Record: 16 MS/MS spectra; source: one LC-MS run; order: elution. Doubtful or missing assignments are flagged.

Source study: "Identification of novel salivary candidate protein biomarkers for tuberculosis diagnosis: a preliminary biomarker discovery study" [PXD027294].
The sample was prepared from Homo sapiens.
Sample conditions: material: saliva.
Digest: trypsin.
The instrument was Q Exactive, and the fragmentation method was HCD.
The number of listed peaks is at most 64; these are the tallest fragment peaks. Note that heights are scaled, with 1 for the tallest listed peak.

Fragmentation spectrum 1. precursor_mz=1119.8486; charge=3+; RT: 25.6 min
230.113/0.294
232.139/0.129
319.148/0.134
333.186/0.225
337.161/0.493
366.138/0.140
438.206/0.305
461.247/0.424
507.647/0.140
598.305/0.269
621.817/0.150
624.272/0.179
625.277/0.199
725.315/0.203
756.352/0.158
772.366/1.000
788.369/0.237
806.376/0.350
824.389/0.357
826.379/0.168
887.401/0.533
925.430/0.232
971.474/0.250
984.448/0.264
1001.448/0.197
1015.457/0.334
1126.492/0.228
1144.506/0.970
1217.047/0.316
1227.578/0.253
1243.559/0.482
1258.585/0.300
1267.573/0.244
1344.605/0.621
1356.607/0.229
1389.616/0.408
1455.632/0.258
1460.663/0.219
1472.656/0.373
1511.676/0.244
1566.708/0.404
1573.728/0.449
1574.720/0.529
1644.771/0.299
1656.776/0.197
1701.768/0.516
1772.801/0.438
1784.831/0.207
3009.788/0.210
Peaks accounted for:
y2 +GR	232.139
y3 +T	333.186
y4 +Q	461.247
y5 +H	598.305
y7 +SS	772.366
y8 +D	887.401
y9 +Q	1015.457
y10 +E	1144.506
y11 +V	1243.559
y12 +T	1344.605
y13 +Q	1472.656
y14 +T	1573.728
y15 +A	1644.771
y16 +G	1701.768
y17 +A	1772.801
y19++ +TQ	1001.448
y24++	1217.047
y25++ +T	1267.573
y29++	1460.663
b3 +AHQ	337.161
b4 +T	438.206
b6 +GE	624.272
b7 +T	725.315
b8 +V	824.389
b9 +T	925.430
b12 +GSG	1126.492
b13 +T	1227.578
b14 +Q(deam)	1356.607
b17 +TQA	1656.776
b19 +GA	1784.831
y13-NH3	1455.632
y25-H2O++	1258.585
y31-NH3++	1566.708
b3-H2O	319.148
b8-H2O	806.376
internal-QT	230.113
y14 M+1	1574.720
Proposed peptide: AHQTGETVTGSGTQ(deam)TQAGATQTVEQDSSHQTGR (0.85) / something else (0.15)
Mods: deamidation on Q14; Formula: C132H213N45O58

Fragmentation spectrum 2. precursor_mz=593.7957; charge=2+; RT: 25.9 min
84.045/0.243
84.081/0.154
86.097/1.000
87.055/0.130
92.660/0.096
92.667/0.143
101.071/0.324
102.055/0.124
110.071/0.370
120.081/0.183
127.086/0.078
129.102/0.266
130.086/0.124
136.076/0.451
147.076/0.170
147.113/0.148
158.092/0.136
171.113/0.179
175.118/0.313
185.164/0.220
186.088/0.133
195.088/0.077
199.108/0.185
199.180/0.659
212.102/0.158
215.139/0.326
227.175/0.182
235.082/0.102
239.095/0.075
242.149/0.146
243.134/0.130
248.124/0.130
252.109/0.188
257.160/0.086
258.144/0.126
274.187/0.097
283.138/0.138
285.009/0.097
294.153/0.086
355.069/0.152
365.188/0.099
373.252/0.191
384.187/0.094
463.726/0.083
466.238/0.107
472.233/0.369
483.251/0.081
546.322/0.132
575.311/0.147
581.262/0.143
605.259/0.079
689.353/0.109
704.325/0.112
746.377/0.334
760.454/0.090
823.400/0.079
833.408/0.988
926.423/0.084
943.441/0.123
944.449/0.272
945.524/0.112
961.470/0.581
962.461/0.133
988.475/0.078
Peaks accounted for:
y1 +Q	147.076
y2 +T	248.124
y5 +GHY	605.259
y6 +V	704.325
y9 +NAV	988.475
b2 +TP	199.108
b4 +NA	384.187
b5 +V	483.251
b5-NH3	466.238
a2	171.113
imm. Q-NH3	84.045
imm. N	87.055
imm. Q	101.071
imm. H	110.071
imm. Y	136.076
Proposed peptide: TPNAVVGHYTQ (0.65) / something else (0.35)

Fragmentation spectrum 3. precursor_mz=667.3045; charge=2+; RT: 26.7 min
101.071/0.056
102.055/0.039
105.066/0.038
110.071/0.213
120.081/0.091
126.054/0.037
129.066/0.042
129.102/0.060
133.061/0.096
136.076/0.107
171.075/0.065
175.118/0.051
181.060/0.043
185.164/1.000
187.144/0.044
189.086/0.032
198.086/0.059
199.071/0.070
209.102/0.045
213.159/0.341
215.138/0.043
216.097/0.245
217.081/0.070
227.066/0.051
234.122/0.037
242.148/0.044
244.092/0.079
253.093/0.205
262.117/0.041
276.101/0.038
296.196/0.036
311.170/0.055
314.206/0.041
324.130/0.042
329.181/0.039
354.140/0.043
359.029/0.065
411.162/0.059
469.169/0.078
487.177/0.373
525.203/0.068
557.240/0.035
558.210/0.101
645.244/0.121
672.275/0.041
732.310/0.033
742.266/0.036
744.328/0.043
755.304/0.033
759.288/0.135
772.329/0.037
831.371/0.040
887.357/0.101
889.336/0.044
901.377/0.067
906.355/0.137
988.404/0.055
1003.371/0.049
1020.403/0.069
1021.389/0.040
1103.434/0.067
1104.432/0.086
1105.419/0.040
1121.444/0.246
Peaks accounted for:
y4	487.177
y5 +A	558.210
y6 +S	645.244
y7 +N	759.288
y8 +F	906.355
y9 +N	1020.403
y10 +T	1121.444
b2 +VI	213.159
b3 +T	314.206
y2-H2O	217.081
y4-H2O	469.169
y7-NH3	742.266
y8-NH3	889.336
y9-NH3	1003.371
y10-H2O	1103.434
b3-H2O	296.196
a2	185.164
internal-IT-CO	187.144
internal-TN-H2O	198.086
internal-AH	209.102
internal-IT	215.138
internal-TN	216.097
internal-NF-CO	234.122
internal-HD	253.093
internal-NF	262.117
internal-ITN-H2O	311.170
internal-AHD	324.130
internal-ITN	329.181
internal-HDT	354.140
internal-SAHD	411.162
imm. H	110.071
imm. F	120.081
y10-H2O M+1	1104.432
Proposed peptide: VITNFNSAHDTD (0.99)
Mods: none; Formula: C56H84N16O22

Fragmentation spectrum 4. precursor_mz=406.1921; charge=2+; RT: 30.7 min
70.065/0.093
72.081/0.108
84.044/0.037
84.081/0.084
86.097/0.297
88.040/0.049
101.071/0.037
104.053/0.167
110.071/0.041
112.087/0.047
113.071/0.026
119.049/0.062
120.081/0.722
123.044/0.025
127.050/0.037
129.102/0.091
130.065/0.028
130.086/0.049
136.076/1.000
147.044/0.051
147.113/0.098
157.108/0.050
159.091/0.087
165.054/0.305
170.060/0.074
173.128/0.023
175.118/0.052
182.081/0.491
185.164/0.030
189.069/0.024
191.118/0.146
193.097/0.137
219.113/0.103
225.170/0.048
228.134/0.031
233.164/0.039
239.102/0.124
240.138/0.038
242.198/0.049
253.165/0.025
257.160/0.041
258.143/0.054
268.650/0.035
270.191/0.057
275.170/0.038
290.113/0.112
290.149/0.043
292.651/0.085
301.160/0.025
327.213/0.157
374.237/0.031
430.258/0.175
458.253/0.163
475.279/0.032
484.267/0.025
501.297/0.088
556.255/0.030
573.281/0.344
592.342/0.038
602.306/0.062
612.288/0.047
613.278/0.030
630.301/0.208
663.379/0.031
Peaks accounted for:
y1 +Y	182.081
y2 +G	239.102
b2 +RL	270.191
b3 +G	327.213
b4 +M	458.253
b5 +D	573.281
b6 +G	630.301
b2-NH3	253.165
b5-NH3	556.255
b6-H2O	612.288
b6-NH3	613.278
a2	242.198
a4	430.258
a6	602.306
internal-GM	189.069
imm. L/I	86.097
imm. D	88.040
imm. M	104.053
imm. R-NH3	112.087
imm. Y	136.076
Proposed peptide: RLGMDGY (0.95)
Mods: none; Formula: C34H54N10O11S

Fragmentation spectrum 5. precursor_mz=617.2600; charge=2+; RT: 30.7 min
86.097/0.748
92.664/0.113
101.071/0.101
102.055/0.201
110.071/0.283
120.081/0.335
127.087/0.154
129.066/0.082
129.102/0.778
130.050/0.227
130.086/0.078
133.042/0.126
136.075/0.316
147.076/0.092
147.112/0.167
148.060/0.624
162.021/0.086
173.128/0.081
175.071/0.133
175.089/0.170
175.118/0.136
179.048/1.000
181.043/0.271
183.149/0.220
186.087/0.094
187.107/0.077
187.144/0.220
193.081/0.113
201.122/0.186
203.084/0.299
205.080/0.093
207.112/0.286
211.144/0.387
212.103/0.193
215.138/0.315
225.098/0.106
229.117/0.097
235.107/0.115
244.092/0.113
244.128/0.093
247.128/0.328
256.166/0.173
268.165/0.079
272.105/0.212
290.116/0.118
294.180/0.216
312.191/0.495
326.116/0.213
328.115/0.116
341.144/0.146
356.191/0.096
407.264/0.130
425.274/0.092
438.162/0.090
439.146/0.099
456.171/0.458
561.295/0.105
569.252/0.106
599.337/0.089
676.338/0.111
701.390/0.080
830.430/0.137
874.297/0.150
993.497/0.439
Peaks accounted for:
y1 +E	148.060
y2 +V	247.128
b2 +SS	175.071
b8	874.297
y1-H2O	130.050
y2-H2O	229.117
a2	147.076
imm. L/I	86.097
imm. E	102.055
Proposed peptide: SSEDPNEDIVE (0.70) / something else (0.30)

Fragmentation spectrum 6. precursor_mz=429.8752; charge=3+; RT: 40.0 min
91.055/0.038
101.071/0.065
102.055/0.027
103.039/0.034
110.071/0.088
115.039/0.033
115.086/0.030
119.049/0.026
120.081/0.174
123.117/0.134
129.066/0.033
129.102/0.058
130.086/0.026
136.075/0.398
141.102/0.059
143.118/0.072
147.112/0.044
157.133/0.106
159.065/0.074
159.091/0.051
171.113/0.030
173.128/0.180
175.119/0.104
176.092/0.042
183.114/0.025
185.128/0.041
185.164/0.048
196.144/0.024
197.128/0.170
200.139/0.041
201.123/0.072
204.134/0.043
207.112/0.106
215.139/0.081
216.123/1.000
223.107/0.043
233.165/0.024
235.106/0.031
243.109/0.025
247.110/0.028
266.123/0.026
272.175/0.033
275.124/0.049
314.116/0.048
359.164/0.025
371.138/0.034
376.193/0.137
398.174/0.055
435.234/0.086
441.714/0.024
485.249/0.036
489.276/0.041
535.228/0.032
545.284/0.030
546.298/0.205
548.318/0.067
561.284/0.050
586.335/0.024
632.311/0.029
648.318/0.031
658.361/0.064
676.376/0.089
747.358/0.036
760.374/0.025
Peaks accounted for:
y3 +HQN	398.174
y4 +H	535.228
y5 +L	648.318
y7++ +SF	441.714
y2-H2O	243.109
a1	102.055
a2	215.139
imm. Q	101.071
imm. H	110.071
imm. F	120.081
imm. Y	136.075
Proposed peptide: ELYSFLHHQN (0.55) / something else (0.45)

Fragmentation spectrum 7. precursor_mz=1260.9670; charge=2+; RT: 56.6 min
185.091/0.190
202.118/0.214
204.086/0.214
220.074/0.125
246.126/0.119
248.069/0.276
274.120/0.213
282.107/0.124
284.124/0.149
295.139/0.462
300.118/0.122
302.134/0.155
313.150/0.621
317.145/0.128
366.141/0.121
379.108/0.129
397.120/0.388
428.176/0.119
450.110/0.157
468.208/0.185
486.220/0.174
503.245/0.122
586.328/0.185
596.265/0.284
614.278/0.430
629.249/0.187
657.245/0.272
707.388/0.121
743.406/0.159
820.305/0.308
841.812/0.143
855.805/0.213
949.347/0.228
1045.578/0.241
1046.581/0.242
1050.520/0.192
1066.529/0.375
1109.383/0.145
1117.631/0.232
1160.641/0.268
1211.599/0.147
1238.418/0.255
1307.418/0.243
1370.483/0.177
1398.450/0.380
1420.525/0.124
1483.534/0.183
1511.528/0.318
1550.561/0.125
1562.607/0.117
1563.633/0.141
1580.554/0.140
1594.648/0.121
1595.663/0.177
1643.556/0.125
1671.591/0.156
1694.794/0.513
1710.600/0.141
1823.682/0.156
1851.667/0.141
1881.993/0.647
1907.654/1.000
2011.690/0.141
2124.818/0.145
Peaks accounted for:
y3 +C(cam)SM	397.120
y14	1907.654
b3 +VSD	302.134
b5 +PS	486.220
b6 +Q	614.278
b13	1562.607
b15 +C(cam)E	1851.667
b17 +C(cam)I	2124.818
y3-H2O	379.108
y10-H2O	1370.483
b3-H2O	284.124
b5-H2O	468.208
b6-H2O	596.265
internal-SDP-H2O	282.107
internal-PSQ-H2O	295.139
internal-SDP	300.118
internal-PSQ	313.150
internal-DPSQ	428.176
internal-C(cam)EC(cam)	450.110
internal-PC(cam)DFH	657.245
internal-PC(cam)DFHY	820.305
Proposed peptide: VSDPSQPC(cam)DFHYEC(cam)EC(cam)IC(cam)SM (0.90)
Mods: carbamidomethylation on C8, carbamidomethylation on C14, carbamidomethylation on C16 and carbamidomethylation on C18; Formula: C102H149N27O38S5

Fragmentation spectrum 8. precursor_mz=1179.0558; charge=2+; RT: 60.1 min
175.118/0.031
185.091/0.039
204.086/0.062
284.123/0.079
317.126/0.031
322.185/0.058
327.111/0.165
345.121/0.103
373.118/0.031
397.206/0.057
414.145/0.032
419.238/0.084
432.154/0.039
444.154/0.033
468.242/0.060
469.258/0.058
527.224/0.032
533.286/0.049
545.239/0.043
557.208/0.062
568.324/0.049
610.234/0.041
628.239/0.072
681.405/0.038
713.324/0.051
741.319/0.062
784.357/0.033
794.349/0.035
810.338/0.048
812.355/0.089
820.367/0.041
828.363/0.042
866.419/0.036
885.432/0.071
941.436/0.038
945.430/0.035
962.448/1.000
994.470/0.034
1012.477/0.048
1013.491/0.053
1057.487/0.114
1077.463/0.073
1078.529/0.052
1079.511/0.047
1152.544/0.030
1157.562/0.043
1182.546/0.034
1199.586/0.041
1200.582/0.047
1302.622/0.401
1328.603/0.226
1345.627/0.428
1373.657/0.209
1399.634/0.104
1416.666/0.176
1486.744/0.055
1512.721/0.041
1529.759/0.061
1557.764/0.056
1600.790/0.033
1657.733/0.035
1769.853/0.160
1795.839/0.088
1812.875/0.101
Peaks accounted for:
y1 +R	175.118
y2 +F	322.185
y3 +P	419.238
y4 +N	533.286
y8	962.448
y9 +D	1077.463
y11 +PK(carb)	1345.627
y12 +A	1416.666
y13 +L	1529.759
y14 +A	1600.790
y16 +PD	1812.875
b5	545.239
b8 +PDA	828.363
b9 +L	941.436
b10 +A	1012.477
y8-NH3	945.430
y11-NH3	1328.603
y12-NH3	1399.634
y13-NH3	1512.721
y16-NH3	1795.839
b5-H2O	527.224
b8-H2O	810.338
b10-H2O	994.470
internal-SP	185.091
internal-PDA	284.123
internal-PSC(cam)-H2O	327.111
internal-PSC(cam)	345.121
internal-C(cam)PD	373.118
internal-PDAL	397.206
internal-SPSC(cam)	432.154
internal-C(cam)PDA	444.154
internal-PDALA	468.242
internal-PSC(cam)PDA	628.239
Proposed peptide: LSPSC(cam)PDALAPK(carb)DPC(cam)TANPFR (0.90)
Mods: carbamidomethylation on C5, carbamylation on K12 and carbamidomethylation on C15; Formula: C100H157N29O33S2

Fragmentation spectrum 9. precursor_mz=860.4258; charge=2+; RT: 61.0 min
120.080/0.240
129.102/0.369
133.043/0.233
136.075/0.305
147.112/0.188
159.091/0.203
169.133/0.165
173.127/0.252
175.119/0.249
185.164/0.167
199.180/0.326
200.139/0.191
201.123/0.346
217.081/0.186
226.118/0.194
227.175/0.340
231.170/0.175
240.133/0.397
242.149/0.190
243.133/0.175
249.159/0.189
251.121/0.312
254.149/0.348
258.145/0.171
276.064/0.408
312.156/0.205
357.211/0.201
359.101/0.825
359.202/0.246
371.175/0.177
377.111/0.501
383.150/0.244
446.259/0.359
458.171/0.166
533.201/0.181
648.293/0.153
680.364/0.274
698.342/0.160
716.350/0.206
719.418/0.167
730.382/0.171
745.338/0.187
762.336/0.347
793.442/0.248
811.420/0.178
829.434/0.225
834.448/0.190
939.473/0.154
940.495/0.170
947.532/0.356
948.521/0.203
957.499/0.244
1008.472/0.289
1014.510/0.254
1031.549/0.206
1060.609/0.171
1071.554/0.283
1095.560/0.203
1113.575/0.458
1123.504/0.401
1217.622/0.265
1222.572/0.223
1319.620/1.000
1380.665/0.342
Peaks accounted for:
y2 +VL	231.170
b2 +EK	258.145
b3 +V	357.211
b6 +ETE	716.350
b7 +L	829.434
b8 +Q	957.499
b9 +G	1014.510
b10 +V	1113.575
b13++ +C(cam)DT	745.338
b2-H2O	240.133
b6-H2O	698.342
b7-H2O	811.420
b8-H2O	939.473
b10-H2O	1095.560
imm. C(cam)	133.043
Proposed peptide: EKVETELQGVC(cam)DTVL (0.99)
Mods: carbamidomethylation on C11; Formula: C72H122N18O28S

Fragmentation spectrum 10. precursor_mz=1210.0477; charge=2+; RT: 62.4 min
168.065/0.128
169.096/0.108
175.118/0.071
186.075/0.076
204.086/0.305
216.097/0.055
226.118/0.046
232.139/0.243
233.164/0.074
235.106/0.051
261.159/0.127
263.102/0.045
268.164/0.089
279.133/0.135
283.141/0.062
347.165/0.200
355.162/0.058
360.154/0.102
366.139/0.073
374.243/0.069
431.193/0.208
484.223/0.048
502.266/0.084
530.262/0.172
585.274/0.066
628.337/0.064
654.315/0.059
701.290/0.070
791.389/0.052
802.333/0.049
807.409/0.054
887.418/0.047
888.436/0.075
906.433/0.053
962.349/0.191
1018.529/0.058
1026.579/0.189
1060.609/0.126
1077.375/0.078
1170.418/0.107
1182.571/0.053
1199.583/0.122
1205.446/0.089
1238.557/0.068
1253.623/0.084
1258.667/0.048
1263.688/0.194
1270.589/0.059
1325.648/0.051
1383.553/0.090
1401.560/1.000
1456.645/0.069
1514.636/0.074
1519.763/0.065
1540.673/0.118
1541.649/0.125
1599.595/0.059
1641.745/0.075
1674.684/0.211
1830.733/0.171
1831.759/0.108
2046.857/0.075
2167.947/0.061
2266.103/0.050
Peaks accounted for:
y1 +R	175.118
y2 +G	232.139
y3 +N(deam)	347.165
y4 +H	484.223
y5 +T	585.274
y7 +GC(cam)	802.333
y8 +C(cam)	962.349
y9 +D	1077.375
y10 +Q	1205.446
y12 +PV	1401.560
y12++	701.290
y13 +I	1514.636
y14 +C(cam)	1674.684
y16 +GV	1830.733
b2 +FL	261.159
b3 +L	374.243
b9	1018.529
y12-H2O	1383.553
b6-H2O	628.337
b8-NH3	888.436
a2	233.164
internal-SQ	216.097
Proposed peptide: FLLSQGVC(cam)IPVQDC(cam)GC(cam)THN(deam)GR (0.99)
Mods: carbamidomethylation on C8, carbamidomethylation on C14, carbamidomethylation on C16 and deamidation on N19; Formula: C100H159N31O33S3

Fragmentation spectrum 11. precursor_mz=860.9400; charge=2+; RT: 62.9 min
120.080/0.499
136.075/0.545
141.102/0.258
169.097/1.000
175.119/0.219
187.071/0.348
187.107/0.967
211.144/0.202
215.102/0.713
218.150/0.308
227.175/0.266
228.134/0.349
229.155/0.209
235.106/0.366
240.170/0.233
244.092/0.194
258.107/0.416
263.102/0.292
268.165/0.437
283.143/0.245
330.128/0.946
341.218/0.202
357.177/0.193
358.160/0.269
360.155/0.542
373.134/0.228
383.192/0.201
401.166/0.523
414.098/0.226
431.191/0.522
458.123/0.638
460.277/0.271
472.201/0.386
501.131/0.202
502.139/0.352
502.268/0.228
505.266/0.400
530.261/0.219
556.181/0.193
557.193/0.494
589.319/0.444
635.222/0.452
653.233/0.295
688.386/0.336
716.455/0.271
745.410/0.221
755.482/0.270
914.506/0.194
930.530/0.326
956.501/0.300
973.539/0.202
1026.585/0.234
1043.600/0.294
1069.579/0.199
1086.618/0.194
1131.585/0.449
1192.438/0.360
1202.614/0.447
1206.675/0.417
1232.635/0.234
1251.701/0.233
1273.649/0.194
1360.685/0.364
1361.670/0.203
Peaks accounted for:
y2 +AK	218.150
y4 +LE	460.277
y5 +E	589.319
y6 +V	688.386
y8 +NK(carb)	973.539
y9 +L	1086.618
b2 +DV	215.102
b3 +D	330.128
b4 +A	401.166
b5 +A	472.201
y8-NH3	956.501
y9-NH3	1069.579
a2	187.107
internal-DAA	258.107
internal-VDAA	357.177
imm. Y	136.075
Proposed peptide: DVDAAYLNK(carb)VELEAK (0.90)
Mods: carbamylation on K9; Formula: C75H121N19O27

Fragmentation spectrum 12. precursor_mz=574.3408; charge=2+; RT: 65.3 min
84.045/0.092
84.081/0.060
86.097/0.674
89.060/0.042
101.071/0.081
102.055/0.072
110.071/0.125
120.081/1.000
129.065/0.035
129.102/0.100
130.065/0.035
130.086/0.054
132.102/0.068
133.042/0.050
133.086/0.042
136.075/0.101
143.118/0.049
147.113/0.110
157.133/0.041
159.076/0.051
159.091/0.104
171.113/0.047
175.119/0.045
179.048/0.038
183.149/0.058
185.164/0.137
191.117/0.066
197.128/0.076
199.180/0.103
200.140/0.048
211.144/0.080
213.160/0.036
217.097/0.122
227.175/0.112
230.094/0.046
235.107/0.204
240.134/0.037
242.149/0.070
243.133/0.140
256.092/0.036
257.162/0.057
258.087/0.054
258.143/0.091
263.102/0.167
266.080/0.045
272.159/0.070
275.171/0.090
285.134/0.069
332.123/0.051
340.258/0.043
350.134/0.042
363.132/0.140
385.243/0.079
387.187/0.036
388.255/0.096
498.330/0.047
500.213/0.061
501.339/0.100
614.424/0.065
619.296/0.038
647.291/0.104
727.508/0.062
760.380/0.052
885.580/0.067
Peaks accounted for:
y1 +K	147.113
y2 +Q	275.171
y3 +L	388.255
y4 +L	501.339
y5 +L	614.424
y6 +L	727.508
y8 +SA	885.580
b2 +FD	263.102
b3 +S	350.134
y1-H2O	129.102
y1-NH3	130.086
y2-H2O	257.162
y2-NH3	258.143
b3-H2O	332.123
a2	235.107
internal-SA	159.076
internal-LL-CO	199.180
internal-LL	227.175
internal-LQ	242.149
internal-SAL	272.159
internal-LLL	340.258
internal-SALL	385.243
internal-DSAL	387.187
imm. Q-NH3	84.045
imm. K-NH3	84.081
imm. L/I	86.097
imm. Q	101.071
imm. F	120.081
Proposed peptide: FDSALLLLQK (0.99)
Mods: none; Formula: C54H90N12O15

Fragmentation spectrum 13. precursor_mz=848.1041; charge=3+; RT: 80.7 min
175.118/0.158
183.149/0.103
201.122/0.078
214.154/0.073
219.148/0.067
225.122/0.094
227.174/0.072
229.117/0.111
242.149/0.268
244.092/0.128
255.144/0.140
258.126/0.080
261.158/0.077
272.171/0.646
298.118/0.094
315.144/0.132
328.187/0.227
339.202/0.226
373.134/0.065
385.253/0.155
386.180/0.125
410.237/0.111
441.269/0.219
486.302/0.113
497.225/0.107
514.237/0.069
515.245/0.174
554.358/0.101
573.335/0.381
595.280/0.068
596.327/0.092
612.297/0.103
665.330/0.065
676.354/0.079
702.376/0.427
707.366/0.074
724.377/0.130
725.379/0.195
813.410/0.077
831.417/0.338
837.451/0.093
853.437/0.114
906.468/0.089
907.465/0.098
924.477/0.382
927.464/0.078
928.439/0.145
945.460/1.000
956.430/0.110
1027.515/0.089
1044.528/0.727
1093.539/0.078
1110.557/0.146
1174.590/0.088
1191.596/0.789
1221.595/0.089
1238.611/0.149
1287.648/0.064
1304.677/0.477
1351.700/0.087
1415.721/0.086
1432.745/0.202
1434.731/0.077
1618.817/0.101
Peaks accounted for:
y1 +R	175.118
y2 +P	272.171
y3 +I	385.253
y4 +T	486.302
y5 +S	573.335
y6 +E	702.376
y7 +E	831.417
y8 +N	945.460
y9 +V	1044.528
y10 +F	1191.596
y11 +L	1304.677
y12 +Q	1432.745
y13 +W	1618.817
b2 +LQ	242.149
b5 +EGS	515.245
b6 +P	612.297
b7 +I	725.379
b8 +Q	853.437
b9 +A	924.477
b10 +W	1110.557
b11 +Q	1238.611
b12 +L	1351.700
y2-NH3	255.144
y7-H2O	813.410
y8-NH3	928.439
y11-NH3	1287.648
y12-NH3	1415.721
b2-NH3	225.122
b7-H2O	707.366
b9-H2O	906.468
b11-NH3	1221.595
a2	214.154
internal-NE	244.092
internal-LF	261.158
internal-WQ	315.144
internal-PIQ	339.202
internal-NEE	373.134
internal-QAW	386.180
internal-PIQA	410.237
internal-QAWQ	514.237
internal-PIQAWQ	724.377
b9-H2O M+1	907.465
Proposed peptide: LQEGSPIQAWQLFVNEESTIPR (0.99)
Mods: none; Formula: C114H176N30O36

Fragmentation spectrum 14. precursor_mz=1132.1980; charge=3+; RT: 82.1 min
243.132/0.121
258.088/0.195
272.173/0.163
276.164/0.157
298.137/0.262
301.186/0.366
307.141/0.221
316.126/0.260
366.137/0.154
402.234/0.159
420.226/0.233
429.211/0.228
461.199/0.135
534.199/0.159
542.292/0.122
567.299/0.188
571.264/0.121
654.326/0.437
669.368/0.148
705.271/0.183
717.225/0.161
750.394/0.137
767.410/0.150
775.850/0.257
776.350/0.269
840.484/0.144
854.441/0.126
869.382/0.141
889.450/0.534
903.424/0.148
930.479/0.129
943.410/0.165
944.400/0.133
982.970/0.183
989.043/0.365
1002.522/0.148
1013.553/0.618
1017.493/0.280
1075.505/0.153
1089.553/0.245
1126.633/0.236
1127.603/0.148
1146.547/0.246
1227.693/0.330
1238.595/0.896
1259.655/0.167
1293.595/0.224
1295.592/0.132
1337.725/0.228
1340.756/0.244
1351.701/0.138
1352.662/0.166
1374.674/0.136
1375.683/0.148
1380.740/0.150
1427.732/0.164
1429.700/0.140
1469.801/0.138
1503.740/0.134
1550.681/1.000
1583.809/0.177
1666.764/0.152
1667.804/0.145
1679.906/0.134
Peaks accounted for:
y2 +C(cam)K	307.141
y3 +L	420.226
y4 +F	567.299
y5 +S	654.326
y6 +I	767.410
y7 +Y	930.479
y8 +S	1017.493
y9 +E	1146.547
y10 +F	1293.595
y12 +PC(cam)	1550.681
y12++	775.850
b2 +WE	316.126
b3 +L	429.211
b4 +L	542.292
y6-NH3	750.394
internal-EPC(cam)F	534.199
y12++ M+1	776.350
Proposed peptide: WELLQQQTTGSGPSSLEPC(cam)FESYISFLC(cam)K with an M+2 precursor (0.60) / WELLQQQ(deam)TTGSGPSSLEPC(cam)FESYISFLC(cam)K with an M+1 precursor (0.10) / WELLQQ(deam)QTTGSGPSSLEPC(cam)FESYISFLC(cam)K with an M+1 precursor (0.10) / WELLQ(deam)QQTTGSGPSSLEPC(cam)FESYISFLC(cam)K with an M+1 precursor (0.10)

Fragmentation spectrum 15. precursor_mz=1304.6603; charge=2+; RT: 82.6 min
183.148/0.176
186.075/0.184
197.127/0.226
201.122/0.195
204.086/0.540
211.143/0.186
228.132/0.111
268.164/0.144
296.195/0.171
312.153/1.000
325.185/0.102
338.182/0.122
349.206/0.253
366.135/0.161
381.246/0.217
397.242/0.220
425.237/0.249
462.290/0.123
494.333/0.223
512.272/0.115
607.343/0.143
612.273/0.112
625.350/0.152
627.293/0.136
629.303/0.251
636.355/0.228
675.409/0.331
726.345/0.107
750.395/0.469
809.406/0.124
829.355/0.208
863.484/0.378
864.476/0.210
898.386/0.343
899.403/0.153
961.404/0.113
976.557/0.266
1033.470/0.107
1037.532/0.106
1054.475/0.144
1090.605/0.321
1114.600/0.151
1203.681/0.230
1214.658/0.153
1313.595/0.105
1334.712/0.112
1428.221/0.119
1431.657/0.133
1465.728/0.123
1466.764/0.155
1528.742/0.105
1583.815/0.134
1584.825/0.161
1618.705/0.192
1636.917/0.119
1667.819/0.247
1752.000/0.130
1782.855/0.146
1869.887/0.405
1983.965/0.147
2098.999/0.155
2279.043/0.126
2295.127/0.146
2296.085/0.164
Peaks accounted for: nothing assigned
Proposed peptide: unknown

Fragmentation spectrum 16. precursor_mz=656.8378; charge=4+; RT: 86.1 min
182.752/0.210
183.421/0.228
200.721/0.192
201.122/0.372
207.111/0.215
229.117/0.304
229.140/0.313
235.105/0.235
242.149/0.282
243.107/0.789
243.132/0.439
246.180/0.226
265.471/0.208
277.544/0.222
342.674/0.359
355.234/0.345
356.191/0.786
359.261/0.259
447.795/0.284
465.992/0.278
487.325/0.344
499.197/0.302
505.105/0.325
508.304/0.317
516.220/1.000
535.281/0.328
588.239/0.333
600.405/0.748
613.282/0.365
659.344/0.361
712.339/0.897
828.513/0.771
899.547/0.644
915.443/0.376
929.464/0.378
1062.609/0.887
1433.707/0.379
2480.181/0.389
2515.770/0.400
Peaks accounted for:
y2 +VK	246.180
y3 +L	359.261
y4 +Q	487.325
y5 +L	600.405
y7 +DL	828.513
y8 +A	899.547
y9 +Y	1062.609
b2 +NQ	243.107
b3 +L	356.191
b4 +C(cam)	516.220
b6 +PV	712.339
b4-NH3	499.197
internal-DL-CO	201.122
internal-SF-CO	207.111
internal-DL	229.117
internal-SF	235.105
internal-QL	242.149
internal-IE	243.132
internal-LLQ	355.234
Proposed peptide: NQLC(cam)PVIEASFNGMYADLLQLVK with an M+1 precursor (0.95) / NQLC(cam)PVIEASFN(deam)GMYADLLQLVK (0.05)
Mods: carbamidomethylation on C4; Formula: C117H187N29O35S2